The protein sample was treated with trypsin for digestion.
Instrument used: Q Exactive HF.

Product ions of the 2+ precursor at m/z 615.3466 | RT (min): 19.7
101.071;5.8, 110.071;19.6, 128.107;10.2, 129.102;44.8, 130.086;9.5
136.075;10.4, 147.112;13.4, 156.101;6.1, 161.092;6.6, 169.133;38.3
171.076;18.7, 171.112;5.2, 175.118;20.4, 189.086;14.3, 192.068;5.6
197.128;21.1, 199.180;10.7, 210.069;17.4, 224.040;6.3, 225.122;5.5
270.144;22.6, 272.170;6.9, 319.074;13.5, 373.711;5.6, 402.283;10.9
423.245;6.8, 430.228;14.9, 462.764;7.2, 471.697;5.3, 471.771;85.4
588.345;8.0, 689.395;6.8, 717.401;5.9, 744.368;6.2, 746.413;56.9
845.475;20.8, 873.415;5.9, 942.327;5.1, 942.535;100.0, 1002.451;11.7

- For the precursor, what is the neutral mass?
  Taking the proton mass 1.00728 off the m/z and then multiplying by 2 gives 1228.679 Da.

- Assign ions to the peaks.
  175.118	y1 +R
402.283	y3 +KV
588.345	y5 +AD
689.395	y6 +T
746.413	y7 +G
373.711	y7 2+
845.475	y8 +V
423.245	y8 2+
942.535	y9 +P
471.771	y9 2+
189.086	b2 +ST
462.764	y9-H2O 2+
171.076	b2-H2O
270.144	b3-H2O
161.092	a2
169.133	internal-VP-CO
197.128	internal-VP

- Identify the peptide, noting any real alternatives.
  STVPVGTADKVR
Posterior probability: 0.99